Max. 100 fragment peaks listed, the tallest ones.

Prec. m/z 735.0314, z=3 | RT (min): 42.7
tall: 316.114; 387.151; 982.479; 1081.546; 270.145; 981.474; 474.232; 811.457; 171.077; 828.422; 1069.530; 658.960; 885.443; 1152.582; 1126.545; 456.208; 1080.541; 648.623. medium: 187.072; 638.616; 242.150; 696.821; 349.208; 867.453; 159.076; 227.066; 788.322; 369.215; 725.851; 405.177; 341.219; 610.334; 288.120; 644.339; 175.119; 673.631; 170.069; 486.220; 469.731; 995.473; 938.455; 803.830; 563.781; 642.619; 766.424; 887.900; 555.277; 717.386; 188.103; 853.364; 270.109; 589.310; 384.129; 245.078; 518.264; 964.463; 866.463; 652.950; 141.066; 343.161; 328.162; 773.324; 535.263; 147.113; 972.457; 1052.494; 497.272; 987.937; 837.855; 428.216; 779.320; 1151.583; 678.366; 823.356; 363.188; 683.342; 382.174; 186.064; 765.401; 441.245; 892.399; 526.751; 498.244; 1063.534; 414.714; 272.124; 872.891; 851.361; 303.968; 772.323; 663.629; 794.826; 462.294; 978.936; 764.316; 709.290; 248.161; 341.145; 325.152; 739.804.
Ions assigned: 811.457 [b7], 696.821 [y14++], 610.334 [y5], 469.731 [y8++], 995.473 [y9], 938.455 [y8], 147.113 [y1], 1052.494 [y10], 526.751 [y10++], 498.244 [y9++], 1063.534 [b10-NH3]
Peptide matches:
- KPEELTIPGDAGGPC(+57.02)APHTQK, 0.90
Modifications: carbamidomethylation on C15
Explained intensity: 9%
Organism: Bos taurus
Neutral mass: 2202.072 Da
Order not fixed by the main ion series: K1-I7, P8-A11, P14-A16, P17-Q20

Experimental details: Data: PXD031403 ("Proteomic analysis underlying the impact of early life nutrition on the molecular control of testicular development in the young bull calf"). Sample origin: Bos taurus. Conditions of this sample: material: testes parenchyma. Digestion: trypsin. These are HCD spectra acquired on Q Exactive.